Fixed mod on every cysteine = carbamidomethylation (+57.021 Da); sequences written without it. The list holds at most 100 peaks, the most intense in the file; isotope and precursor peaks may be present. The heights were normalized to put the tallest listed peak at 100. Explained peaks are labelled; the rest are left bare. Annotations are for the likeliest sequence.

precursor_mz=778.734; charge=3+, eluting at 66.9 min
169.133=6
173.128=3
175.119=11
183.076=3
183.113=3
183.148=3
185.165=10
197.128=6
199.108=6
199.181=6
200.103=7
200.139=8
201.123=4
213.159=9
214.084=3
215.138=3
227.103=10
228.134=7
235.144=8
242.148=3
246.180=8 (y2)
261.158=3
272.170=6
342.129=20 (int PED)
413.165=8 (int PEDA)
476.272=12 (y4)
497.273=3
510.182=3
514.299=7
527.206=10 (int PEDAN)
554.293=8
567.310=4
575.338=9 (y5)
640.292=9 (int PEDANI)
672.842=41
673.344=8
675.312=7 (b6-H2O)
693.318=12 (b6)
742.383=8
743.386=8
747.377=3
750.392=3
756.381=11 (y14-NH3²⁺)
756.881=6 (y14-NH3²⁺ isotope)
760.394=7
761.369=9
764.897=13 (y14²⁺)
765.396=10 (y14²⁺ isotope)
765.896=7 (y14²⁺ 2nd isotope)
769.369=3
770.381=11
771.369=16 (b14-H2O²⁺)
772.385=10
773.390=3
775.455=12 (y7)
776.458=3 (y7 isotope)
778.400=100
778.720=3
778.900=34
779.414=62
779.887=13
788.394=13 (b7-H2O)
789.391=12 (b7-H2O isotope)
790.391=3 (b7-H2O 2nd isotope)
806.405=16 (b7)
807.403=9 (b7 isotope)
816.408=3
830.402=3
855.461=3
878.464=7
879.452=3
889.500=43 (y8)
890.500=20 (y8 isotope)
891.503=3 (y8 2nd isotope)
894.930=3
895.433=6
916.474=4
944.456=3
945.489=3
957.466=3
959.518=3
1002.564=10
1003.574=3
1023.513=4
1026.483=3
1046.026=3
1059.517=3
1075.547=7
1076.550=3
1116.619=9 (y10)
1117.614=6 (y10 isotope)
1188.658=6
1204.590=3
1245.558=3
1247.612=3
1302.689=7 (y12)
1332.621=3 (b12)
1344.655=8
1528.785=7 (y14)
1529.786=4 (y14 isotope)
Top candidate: EYKANSIPEDANINSLVTEVK [99%]
Modifications: none
Chemical formula: C101H164N26O37
Matched intensity: 36%
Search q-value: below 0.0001
Neutral mass: 2333.180 Da

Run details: Sample source (organism): Nasonia vitripennis. Proteolysis was carried out with trypsin. Acquisition instrument: Q Exactive HF.